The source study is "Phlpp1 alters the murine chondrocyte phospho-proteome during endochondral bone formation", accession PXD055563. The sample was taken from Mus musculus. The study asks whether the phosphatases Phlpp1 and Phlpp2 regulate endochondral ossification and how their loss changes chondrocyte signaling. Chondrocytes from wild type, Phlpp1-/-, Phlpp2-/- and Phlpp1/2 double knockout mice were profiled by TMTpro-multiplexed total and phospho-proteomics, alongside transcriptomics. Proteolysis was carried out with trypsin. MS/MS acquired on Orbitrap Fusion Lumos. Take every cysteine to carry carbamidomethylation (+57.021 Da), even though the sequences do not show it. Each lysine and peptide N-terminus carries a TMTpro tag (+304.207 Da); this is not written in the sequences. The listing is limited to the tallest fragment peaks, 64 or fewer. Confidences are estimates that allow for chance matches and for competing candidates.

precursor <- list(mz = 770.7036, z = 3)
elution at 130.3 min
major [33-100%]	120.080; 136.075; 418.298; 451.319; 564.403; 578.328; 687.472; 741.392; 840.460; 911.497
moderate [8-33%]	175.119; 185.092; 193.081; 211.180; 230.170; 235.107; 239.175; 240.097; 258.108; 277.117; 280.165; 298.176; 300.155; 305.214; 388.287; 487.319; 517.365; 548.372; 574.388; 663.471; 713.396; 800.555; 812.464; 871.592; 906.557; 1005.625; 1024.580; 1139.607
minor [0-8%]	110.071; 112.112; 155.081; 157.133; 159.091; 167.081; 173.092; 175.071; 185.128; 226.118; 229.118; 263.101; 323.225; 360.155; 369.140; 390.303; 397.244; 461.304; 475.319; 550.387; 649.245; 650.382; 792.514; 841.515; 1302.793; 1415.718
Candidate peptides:
#1 LCYVALDFEQEMATAASS (very high, 99%)
PTMs: only the fixed ones
Elemental formula: C94[13C]7H157N21[15N]2O34S2
Theoretical neutral mass: 2309.0880 Da
Precursor error: +0.4 ppm
Bonds covered: 9 of 17
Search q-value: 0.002
Specificity: one end was not made by the enzyme
Residues whose order the peaks leave open: F8-E9, Q10-A16
Peak annotations:
- imm F, 120.080
- imm Y, 136.075
- int AT-H2O, 155.081
- int AL-CO, 157.133
- int AT, 173.092
- y2-H2O+, 175.071
- int AL, 185.128
- y2+, 193.081
- int LD, 229.118
- int DF-CO, 235.107
- int EQ-H2O, 240.097
- int EQ, 258.108
- int DF, 263.101
- int FE, 277.117
- int ALD, 300.155
- whole tag, 305.214
- a1+, 390.303
- b1+, 418.298
- b2+, 578.328
- a3+, 713.396
- b3+, 741.392
- a4+, 812.464
- b4+, 840.460
- b5+, 911.497
- b6+, 1024.580
- b7+, 1139.607
- b9+, 1415.718